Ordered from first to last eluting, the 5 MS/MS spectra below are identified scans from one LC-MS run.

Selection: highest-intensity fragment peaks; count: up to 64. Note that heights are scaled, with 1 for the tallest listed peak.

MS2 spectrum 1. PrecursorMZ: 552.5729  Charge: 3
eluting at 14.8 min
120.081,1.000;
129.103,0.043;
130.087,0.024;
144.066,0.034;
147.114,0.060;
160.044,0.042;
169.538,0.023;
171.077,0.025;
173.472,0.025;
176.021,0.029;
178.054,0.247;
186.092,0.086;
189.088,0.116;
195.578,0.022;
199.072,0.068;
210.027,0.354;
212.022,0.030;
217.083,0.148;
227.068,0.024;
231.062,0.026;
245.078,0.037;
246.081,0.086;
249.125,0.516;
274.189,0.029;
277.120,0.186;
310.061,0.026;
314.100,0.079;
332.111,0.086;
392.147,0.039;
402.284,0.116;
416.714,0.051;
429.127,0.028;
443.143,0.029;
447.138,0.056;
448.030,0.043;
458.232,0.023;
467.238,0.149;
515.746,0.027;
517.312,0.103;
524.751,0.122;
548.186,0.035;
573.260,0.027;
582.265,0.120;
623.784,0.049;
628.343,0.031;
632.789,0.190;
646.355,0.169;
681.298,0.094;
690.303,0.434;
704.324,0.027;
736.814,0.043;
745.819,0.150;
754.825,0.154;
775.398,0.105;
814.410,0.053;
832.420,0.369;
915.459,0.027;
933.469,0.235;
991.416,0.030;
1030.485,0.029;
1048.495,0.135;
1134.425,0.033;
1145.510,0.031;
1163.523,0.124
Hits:
- FEDTDDTGEEDRVK - 0.99
Share of listed intensity explained: 81% | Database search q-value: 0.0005 | From protein: Molybdopterin molybdenumtransferase (moeA, Q1PZY9)
Peak identities:
120.081,1.000 "imm. F";
129.103,0.043 "y1-H2O";
130.087,0.024 "y1-NH3";
144.066,0.034 "n/a";
147.114,0.060 "y1";
160.044,0.042 "n/a";
169.538,0.023 "n/a";
171.077,0.025 "n/a";
173.472,0.025 "n/a";
176.021,0.029 "n/a";
178.054,0.247 "n/a";
186.092,0.086 "n/a";
189.088,0.116 "DT-CO internal";
195.578,0.022 "n/a";
199.072,0.068 "DT-H2O internal";
210.027,0.354 "n/a";
212.022,0.030 "n/a";
217.083,0.148 "DT internal";
227.068,0.024 "ED-H2O internal";
231.062,0.026 "DD internal";
245.078,0.037 "ED internal";
246.081,0.086 "n/a";
249.125,0.516 "a2";
274.189,0.029 "n/a";
277.120,0.186 "b2";
310.061,0.026 "n/a";
314.100,0.079 "DTD-H2O internal";
332.111,0.086 "DTD internal";
392.147,0.039 "b3";
402.284,0.116 "y3";
416.714,0.051 "y7^2";
429.127,0.028 "n/a";
443.143,0.029 "n/a";
447.138,0.056 "DTDD internal";
448.030,0.043 "n/a";
458.232,0.023 "y8-H2O^2";
467.238,0.149 "y8^2";
515.746,0.027 "y9-H2O^2";
517.312,0.103 "y4";
524.751,0.122 "y9^2";
548.186,0.035 "n/a";
573.260,0.027 "y10-H2O^2";
582.265,0.120 "y10^2";
623.784,0.049 "y11-H2O^2";
628.343,0.031 "y5-H2O";
632.789,0.190 "y11^2";
646.355,0.169 "y5";
681.298,0.094 "y12-H2O^2";
690.303,0.434 "y12^2";
704.324,0.027 "n/a";
736.814,0.043 "n/a";
745.819,0.150 "y13-H2O^2";
754.825,0.154 "y13^2";
775.398,0.105 "y6";
814.410,0.053 "y7-H2O";
832.420,0.369 "y7";
915.459,0.027 "y8-H2O";
933.469,0.235 "y8";
991.416,0.030 "n/a";
1030.485,0.029 "y9-H2O";
1048.495,0.135 "y9";
1134.425,0.033 "n/a";
1145.510,0.031 "y10-H2O";
1163.523,0.124 "y10"

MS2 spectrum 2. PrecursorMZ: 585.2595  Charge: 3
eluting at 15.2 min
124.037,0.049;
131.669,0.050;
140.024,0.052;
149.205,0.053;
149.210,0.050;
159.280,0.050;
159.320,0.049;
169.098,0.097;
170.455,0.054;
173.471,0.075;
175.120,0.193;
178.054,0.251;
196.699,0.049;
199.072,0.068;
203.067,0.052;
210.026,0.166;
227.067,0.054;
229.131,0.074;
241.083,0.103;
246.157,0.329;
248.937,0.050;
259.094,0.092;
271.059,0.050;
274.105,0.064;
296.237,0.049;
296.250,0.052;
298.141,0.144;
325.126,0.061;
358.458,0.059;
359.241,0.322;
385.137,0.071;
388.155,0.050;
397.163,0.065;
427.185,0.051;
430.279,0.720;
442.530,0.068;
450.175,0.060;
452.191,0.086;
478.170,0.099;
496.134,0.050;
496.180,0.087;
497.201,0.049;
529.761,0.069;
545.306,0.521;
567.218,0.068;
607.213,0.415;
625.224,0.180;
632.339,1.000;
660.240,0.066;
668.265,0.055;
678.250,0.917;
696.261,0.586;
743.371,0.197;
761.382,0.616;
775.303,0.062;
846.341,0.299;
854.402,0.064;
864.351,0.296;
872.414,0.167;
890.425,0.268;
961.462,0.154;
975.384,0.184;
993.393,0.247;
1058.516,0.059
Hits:
- EDGGHEAPAEESDAIAR - 0.99
Share of listed intensity explained: 83% | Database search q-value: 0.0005
Peak identities:
124.037,0.049 "n/a";
131.669,0.050 "n/a";
140.024,0.052 "n/a";
149.205,0.053 "n/a";
149.210,0.050 "n/a";
159.280,0.050 "n/a";
159.320,0.049 "n/a";
169.098,0.097 "AP internal";
170.455,0.054 "n/a";
173.471,0.075 "n/a";
175.120,0.193 "y1";
178.054,0.251 "n/a";
196.699,0.049 "n/a";
199.072,0.068 "n/a";
203.067,0.052 "SD internal";
210.026,0.166 "n/a";
227.067,0.054 "b2-H2O";
229.131,0.074 "y2-NH3";
241.083,0.103 "EE-H2O internal";
246.157,0.329 "y2";
248.937,0.050 "n/a";
259.094,0.092 "EE internal";
271.059,0.050 "n/a";
274.105,0.064 "a3";
296.237,0.049 "n/a";
296.250,0.052 "n/a";
298.141,0.144 "EAP internal";
325.126,0.061 "n/a";
358.458,0.059 "n/a";
359.241,0.322 "y3";
385.137,0.071 "n/a";
388.155,0.050 "b8-H2O^2";
397.163,0.065 "b8^2";
427.185,0.051 "PAEE internal";
430.279,0.720 "y4";
442.530,0.068 "n/a";
450.175,0.060 "n/a";
452.191,0.086 "n/a";
478.170,0.099 "b5-H2O";
496.134,0.050 "n/a";
496.180,0.087 "b5";
497.201,0.049 "b10^2";
529.761,0.069 "y10^2";
545.306,0.521 "y5";
567.218,0.068 "n/a";
607.213,0.415 "b6-H2O";
625.224,0.180 "b6";
632.339,1.000 "y6";
660.240,0.066 "n/a";
668.265,0.055 "a7";
678.250,0.917 "b7-H2O";
696.261,0.586 "b7";
743.371,0.197 "y7-H2O";
761.382,0.616 "y7";
775.303,0.062 "b8-H2O";
846.341,0.299 "b9-H2O";
854.402,0.064 "n/a";
864.351,0.296 "b9";
872.414,0.167 "y8-H2O";
890.425,0.268 "y8";
961.462,0.154 "y9";
975.384,0.184 "b10-H2O";
993.393,0.247 "b10";
1058.516,0.059 "y10"

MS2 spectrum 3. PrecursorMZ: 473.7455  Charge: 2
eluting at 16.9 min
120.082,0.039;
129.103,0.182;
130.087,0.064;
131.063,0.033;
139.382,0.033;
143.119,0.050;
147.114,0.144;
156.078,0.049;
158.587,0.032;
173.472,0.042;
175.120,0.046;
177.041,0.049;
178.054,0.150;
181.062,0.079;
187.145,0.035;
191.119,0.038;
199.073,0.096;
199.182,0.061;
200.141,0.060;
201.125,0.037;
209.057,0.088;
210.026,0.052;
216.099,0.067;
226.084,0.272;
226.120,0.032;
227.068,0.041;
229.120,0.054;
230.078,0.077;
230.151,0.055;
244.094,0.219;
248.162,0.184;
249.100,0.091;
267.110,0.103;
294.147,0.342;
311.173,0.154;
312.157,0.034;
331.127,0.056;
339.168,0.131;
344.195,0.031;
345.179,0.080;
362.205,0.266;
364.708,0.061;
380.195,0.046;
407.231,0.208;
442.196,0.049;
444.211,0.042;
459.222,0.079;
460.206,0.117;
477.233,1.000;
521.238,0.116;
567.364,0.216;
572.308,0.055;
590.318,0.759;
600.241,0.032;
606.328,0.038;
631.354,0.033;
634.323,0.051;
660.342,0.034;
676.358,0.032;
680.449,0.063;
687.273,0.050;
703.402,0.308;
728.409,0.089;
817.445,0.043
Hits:
- ENLLDNTK - 0.99
Share of listed intensity explained: 60% | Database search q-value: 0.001 | From protein: Acetylornithine aminotransferase (argD, Q1PX83)
Peak identities:
120.082,0.039 "n/a";
129.103,0.182 "y1-H2O";
130.087,0.064 "y1-NH3";
131.063,0.033 "n/a";
139.382,0.033 "n/a";
143.119,0.050 "n/a";
147.114,0.144 "y1";
156.078,0.049 "n/a";
158.587,0.032 "n/a";
173.472,0.042 "n/a";
175.120,0.046 "n/a";
177.041,0.049 "n/a";
178.054,0.150 "n/a";
181.062,0.079 "n/a";
187.145,0.035 "n/a";
191.119,0.038 "n/a";
199.073,0.096 "n/a";
199.182,0.061 "n/a";
200.141,0.060 "n/a";
201.125,0.037 "LD-CO internal";
209.057,0.088 "n/a";
210.026,0.052 "n/a";
216.099,0.067 "a2";
226.084,0.272 "b2-H2O";
226.120,0.032 "n/a";
227.068,0.041 "b2-NH3";
229.120,0.054 "LD internal";
230.078,0.077 "DN internal";
230.151,0.055 "y2-H2O";
244.094,0.219 "b2";
248.162,0.184 "y2";
249.100,0.091 "n/a";
267.110,0.103 "n/a";
294.147,0.342 "n/a";
311.173,0.154 "n/a";
312.157,0.034 "n/a";
331.127,0.056 "DNT internal";
339.168,0.131 "b3-H2O";
344.195,0.031 "y3-H2O";
345.179,0.080 "y3-NH3";
362.205,0.266 "y3";
364.708,0.061 "n/a";
380.195,0.046 "n/a";
407.231,0.208 "n/a";
442.196,0.049 "n/a";
444.211,0.042 "LDNT internal";
459.222,0.079 "y4-H2O";
460.206,0.117 "y4-NH3";
477.233,1.000 "y4";
521.238,0.116 "n/a";
567.364,0.216 "n/a";
572.308,0.055 "y5-H2O";
590.318,0.759 "y5";
600.241,0.032 "n/a";
606.328,0.038 "n/a";
631.354,0.033 "n/a";
634.323,0.051 "n/a";
660.342,0.034 "n/a";
676.358,0.032 "n/a";
680.449,0.063 "n/a";
687.273,0.050 "n/a";
703.402,0.308 "y6";
728.409,0.089 "n/a";
817.445,0.043 "y7"

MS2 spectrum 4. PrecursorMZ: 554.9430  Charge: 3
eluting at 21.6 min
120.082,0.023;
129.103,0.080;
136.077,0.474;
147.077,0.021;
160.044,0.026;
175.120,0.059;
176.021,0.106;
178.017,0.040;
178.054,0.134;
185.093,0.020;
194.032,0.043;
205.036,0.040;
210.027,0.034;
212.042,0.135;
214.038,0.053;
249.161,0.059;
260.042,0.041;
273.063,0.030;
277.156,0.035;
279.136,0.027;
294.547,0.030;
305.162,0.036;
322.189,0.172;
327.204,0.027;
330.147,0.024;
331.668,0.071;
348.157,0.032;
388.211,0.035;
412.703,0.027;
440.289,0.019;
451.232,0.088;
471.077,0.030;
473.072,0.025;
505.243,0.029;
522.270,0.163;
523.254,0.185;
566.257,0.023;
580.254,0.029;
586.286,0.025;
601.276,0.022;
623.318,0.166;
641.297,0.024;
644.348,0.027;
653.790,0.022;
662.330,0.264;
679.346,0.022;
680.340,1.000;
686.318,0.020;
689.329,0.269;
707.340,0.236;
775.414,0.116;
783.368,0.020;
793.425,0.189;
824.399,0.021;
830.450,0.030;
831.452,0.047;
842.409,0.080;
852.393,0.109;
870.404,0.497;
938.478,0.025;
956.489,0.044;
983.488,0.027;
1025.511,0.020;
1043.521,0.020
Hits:
- KSSGYPSYIGTAEFR - 0.99
Share of listed intensity explained: 78% | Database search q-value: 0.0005 | From protein: LL-diaminopimelate aminotransferase (dapC, Q1Q3U7)
Peak identities:
120.082,0.023 "imm. F";
129.103,0.080 "n/a";
136.077,0.474 "imm. Y";
147.077,0.021 "n/a";
160.044,0.026 "n/a";
175.120,0.059 "y1";
176.021,0.106 "n/a";
178.017,0.040 "n/a";
178.054,0.134 "n/a";
185.093,0.020 "PS internal";
194.032,0.043 "n/a";
205.036,0.040 "n/a";
210.027,0.034 "n/a";
212.042,0.135 "n/a";
214.038,0.053 "n/a";
249.161,0.059 "YI-CO internal";
260.042,0.041 "n/a";
273.063,0.030 "n/a";
277.156,0.035 "YI internal";
279.136,0.027 "n/a";
294.547,0.030 "n/a";
305.162,0.036 "y2-NH3";
322.189,0.172 "y2";
327.204,0.027 "n/a";
330.147,0.024 "YPS-H2O internal";
331.668,0.071 "y6-H2O^2";
348.157,0.032 "YPS internal";
388.211,0.035 "y7-H2O^2";
412.703,0.027 "n/a";
440.289,0.019 "n/a";
451.232,0.088 "y3";
471.077,0.030 "n/a";
473.072,0.025 "n/a";
505.243,0.029 "b5-H2O";
522.270,0.163 "y4";
523.254,0.185 "b5";
566.257,0.023 "n/a";
580.254,0.029 "n/a";
586.286,0.025 "n/a";
601.276,0.022 "n/a";
623.318,0.166 "y5";
641.297,0.024 "n/a";
644.348,0.027 "n/a";
653.790,0.022 "n/a";
662.330,0.264 "y6-H2O";
679.346,0.022 "a7";
680.340,1.000 "y6";
686.318,0.020 "n/a";
689.329,0.269 "b7-H2O";
707.340,0.236 "b7";
775.414,0.116 "y7-H2O";
783.368,0.020 "n/a";
793.425,0.189 "y7";
824.399,0.021 "n/a";
830.450,0.030 "n/a";
831.452,0.047 "n/a";
842.409,0.080 "a8";
852.393,0.109 "b8-H2O";
870.404,0.497 "b8";
938.478,0.025 "y8-H2O";
956.489,0.044 "y8";
983.488,0.027 "b9";
1025.511,0.020 "y9-H2O";
1043.521,0.020 "y9"

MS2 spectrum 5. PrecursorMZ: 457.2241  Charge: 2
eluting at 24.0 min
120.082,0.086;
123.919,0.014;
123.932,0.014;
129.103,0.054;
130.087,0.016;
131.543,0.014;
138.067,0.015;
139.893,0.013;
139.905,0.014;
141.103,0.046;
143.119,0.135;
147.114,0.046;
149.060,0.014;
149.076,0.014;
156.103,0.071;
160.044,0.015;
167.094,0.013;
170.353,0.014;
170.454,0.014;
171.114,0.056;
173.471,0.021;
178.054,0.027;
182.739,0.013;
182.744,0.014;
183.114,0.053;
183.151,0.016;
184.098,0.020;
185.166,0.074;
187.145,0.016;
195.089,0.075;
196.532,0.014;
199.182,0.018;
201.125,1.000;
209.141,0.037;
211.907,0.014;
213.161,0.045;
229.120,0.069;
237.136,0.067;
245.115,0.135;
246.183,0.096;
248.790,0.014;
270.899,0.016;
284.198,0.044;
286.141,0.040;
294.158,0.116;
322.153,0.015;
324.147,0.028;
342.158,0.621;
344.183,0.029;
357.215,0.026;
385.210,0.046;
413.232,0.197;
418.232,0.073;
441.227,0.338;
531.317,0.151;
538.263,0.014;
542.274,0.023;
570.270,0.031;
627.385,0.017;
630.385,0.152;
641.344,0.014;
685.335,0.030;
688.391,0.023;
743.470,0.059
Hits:
- DIFGHVPE - 0.95
Share of listed intensity explained: 54% | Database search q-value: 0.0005 | From protein: Phosphoheptose isomerase (gmhA, Q1Q225)
Peak identities:
120.082,0.086 "imm. F";
123.919,0.014 "n/a";
123.932,0.014 "n/a";
129.103,0.054 "n/a";
130.087,0.016 "n/a";
131.543,0.014 "n/a";
138.067,0.015 "n/a";
139.893,0.013 "n/a";
139.905,0.014 "n/a";
141.103,0.046 "n/a";
143.119,0.135 "n/a";
147.114,0.046 "n/a";
149.060,0.014 "n/a";
149.076,0.014 "n/a";
156.103,0.071 "n/a";
160.044,0.015 "n/a";
167.094,0.013 "n/a";
170.353,0.014 "n/a";
170.454,0.014 "n/a";
171.114,0.056 "n/a";
173.471,0.021 "n/a";
178.054,0.027 "n/a";
182.739,0.013 "n/a";
182.744,0.014 "n/a";
183.114,0.053 "n/a";
183.151,0.016 "n/a";
184.098,0.020 "n/a";
185.166,0.074 "n/a";
187.145,0.016 "n/a";
195.089,0.075 "n/a";
196.532,0.014 "n/a";
199.182,0.018 "n/a";
201.125,1.000 "a2";
209.141,0.037 "n/a";
211.907,0.014 "n/a";
213.161,0.045 "n/a";
229.120,0.069 "b2";
237.136,0.067 "n/a";
245.115,0.135 "y2";
246.183,0.096 "n/a";
248.790,0.014 "n/a";
270.899,0.016 "n/a";
284.198,0.044 "n/a";
286.141,0.040 "n/a";
294.158,0.116 "GHV internal";
322.153,0.015 "n/a";
324.147,0.028 "n/a";
342.158,0.621 "FGH internal";
344.183,0.029 "y3";
357.215,0.026 "n/a";
385.210,0.046 "n/a";
413.232,0.197 "n/a";
418.232,0.073 "n/a";
441.227,0.338 "FGHV internal";
531.317,0.151 "n/a";
538.263,0.014 "y5";
542.274,0.023 "a5";
570.270,0.031 "b5";
627.385,0.017 "n/a";
630.385,0.152 "n/a";
641.344,0.014 "n/a";
685.335,0.030 "y6";
688.391,0.023 "n/a";
743.470,0.059 "n/a"
Likely interfering peptide: GLIVIGDVK (2+), giving y1 147.114, b2 171.114, y2 246.183, b3 284.198, y4 418.232, y5 531.317, y6 630.385, y7 743.470

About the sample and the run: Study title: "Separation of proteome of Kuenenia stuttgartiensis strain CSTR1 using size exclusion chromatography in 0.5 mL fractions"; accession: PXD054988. The sample is from Candidatus Kuenenia stuttgartensis. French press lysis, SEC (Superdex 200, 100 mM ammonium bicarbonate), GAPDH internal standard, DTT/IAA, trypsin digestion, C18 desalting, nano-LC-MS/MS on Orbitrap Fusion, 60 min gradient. Experimental condition: run type: fraction series; strain: CSTR1; material: cell extract; extract: size exclusion fraction F17 (0.5 mL); fraction: F17. Digestion of the proteins employed trypsin. Instrument used: Orbitrap Fusion. Fragmentation used: HCD.